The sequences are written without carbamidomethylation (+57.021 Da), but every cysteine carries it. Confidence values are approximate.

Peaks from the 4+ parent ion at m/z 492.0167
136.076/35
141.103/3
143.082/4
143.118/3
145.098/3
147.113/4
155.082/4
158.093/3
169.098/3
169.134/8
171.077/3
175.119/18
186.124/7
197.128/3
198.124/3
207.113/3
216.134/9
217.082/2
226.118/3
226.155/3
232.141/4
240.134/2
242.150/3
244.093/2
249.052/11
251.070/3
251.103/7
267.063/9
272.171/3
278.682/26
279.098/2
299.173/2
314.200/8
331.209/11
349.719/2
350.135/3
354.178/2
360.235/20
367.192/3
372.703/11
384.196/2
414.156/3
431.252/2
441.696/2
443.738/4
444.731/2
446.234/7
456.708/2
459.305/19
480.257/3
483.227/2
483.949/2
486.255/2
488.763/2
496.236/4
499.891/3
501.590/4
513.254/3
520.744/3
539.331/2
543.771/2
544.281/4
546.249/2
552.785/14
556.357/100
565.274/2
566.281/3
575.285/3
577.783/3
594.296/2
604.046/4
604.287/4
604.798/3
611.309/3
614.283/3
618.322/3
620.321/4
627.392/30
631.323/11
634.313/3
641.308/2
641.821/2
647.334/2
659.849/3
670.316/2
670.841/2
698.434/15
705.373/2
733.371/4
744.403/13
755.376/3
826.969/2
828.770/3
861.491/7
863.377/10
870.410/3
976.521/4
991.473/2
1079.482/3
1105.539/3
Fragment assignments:
175.12,y1+
232.14,y2+
360.24,y3+
459.31,y4+
556.36,y5+
278.68,y5++
186.12,y5+++
627.39,y6+
314.20,y6++
698.43,y7+
349.72,y7++
861.49,y8+
431.25,y8++
976.52,y9+
488.76,y9++
618.32,y12++
575.29,y17+++
552.79,b11++
634.31,b12++
158.09,y1-NH3+
539.33,y5-NH3+
480.26,y9-NH3++
486.26,b10-H2O++
543.77,b11-H2O++
141.10,internal AP-CO
143.08,internal AA
169.10,internal AP
169.13,internal PV-CO
197.13,internal PV
198.12,internal KS-H2O
216.13,internal KS
217.08,internal TD
240.13,internal AAP
251.10,internal DY-CO
279.10,internal DY
350.14,internal DYA
136.08,immonium Y
ID: IKSKTDGGTTDYAAPVKGR, probability 99%
Modifications: none | Elemental formula: C84H141N25O29 | Calculated mass: 1964.0327 Da | Precursor error: +2.5 ppm | Share of listed intensity explained: 62% | Protein match: Immunoglobulin heavy variable 3-15 (IGHV3-15, A0A0B4J1V0) | Protein positions: 70-88 | Organism: Homo sapiens

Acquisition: The biological source of the sample is Homo sapiens. The sample: material: colon mucosa biopsy (sigmoid); clinical group: ulcerative colitis (non-inflamed tissue); method: nanoLC C18, Q Exactive Plus, positive DDA, label-free. Proteolysis: trypsin. Fragmentation used: HCD.